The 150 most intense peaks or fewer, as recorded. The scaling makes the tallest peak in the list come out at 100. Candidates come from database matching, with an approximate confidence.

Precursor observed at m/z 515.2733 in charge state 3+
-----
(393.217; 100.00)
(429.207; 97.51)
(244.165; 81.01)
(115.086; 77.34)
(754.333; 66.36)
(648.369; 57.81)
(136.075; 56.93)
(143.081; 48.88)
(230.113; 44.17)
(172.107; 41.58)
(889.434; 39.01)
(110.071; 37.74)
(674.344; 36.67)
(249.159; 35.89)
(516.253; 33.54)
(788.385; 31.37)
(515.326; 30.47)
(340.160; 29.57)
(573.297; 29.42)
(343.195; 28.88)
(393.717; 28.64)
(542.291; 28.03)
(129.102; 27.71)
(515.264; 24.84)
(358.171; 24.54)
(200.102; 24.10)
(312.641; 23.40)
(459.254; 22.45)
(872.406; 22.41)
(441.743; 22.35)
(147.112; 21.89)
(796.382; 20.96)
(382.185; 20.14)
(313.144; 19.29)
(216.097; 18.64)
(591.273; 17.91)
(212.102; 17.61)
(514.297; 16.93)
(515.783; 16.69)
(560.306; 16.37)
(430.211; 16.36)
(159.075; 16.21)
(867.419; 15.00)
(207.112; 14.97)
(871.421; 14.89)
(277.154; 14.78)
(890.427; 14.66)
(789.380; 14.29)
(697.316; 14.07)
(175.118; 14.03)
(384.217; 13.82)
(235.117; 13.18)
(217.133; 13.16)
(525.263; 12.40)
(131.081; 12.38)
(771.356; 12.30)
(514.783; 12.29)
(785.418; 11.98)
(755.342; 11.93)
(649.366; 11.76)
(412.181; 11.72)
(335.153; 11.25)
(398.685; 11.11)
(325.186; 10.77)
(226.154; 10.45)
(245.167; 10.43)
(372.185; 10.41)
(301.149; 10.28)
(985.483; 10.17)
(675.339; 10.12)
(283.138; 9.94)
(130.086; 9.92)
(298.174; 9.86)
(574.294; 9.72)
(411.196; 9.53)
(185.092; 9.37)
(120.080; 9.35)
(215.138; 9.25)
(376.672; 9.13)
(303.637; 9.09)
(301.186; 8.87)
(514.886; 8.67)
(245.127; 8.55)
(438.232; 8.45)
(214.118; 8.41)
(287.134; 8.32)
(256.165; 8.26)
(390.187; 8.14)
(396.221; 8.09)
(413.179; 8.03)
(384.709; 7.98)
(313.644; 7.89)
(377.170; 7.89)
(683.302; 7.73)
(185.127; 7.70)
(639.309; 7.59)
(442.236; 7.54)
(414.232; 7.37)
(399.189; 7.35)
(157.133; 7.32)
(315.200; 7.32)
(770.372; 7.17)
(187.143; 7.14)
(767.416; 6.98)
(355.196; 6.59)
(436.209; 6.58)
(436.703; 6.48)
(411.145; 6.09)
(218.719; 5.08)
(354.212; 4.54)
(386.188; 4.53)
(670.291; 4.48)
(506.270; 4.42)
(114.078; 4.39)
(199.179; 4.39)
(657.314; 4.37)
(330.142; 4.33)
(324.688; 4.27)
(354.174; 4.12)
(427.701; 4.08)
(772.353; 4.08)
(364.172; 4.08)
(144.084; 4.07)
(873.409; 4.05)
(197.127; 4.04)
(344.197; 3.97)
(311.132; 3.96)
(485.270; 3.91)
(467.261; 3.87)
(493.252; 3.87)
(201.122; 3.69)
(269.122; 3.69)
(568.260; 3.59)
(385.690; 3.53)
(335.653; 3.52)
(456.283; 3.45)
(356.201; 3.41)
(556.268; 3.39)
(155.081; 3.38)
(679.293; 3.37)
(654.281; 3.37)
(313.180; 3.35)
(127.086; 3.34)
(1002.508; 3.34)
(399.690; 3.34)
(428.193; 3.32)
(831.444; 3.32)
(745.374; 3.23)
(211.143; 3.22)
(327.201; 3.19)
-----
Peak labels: none made
Candidate: no peptide assigned

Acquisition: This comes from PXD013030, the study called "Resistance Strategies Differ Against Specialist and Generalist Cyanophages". Experimental condition: organism: Synechococcus; treatment: cyanophage infection. enzyme=trypsin. Spectra were acquired by HCD fragmentation; the instrument was Q Exactive.